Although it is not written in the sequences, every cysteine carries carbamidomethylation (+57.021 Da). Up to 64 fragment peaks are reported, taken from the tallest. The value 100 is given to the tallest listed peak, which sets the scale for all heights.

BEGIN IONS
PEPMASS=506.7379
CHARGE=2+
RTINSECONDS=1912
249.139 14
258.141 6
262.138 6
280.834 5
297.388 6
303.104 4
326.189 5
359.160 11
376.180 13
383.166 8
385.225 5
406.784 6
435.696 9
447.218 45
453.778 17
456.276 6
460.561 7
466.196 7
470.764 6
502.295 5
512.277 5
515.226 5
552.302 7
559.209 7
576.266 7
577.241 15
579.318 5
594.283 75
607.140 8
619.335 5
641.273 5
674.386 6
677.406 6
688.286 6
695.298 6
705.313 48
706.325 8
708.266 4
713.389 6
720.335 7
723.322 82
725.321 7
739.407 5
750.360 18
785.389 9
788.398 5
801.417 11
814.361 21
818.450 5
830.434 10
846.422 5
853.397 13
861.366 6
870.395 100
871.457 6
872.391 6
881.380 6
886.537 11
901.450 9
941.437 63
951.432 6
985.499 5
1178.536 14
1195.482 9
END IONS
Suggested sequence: AAFEFANDK [near certain, 99%]
Modifications: none; Calculated monoisotopic mass: 1011.4662 Da; Share of listed intensity explained: 53%; Backbone bonds with an ion: 7 of 8; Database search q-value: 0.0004; Stretches of unproven order: D8-K9
Identified fragments: 262.138 -> y2 | 376.180 -> y3 | 447.218 -> y4 | 594.283 -> y5 | 723.322 -> y6 | 870.395 -> y7 | 435.696 -> y7++ | 941.437 -> y8 | 359.160 -> y3-NH3 | 576.266 -> y5-H2O | 705.313 -> y6-H2O

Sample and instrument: The peptides come from proteins digested with trypsin. Data were collected on timsTOF Pro.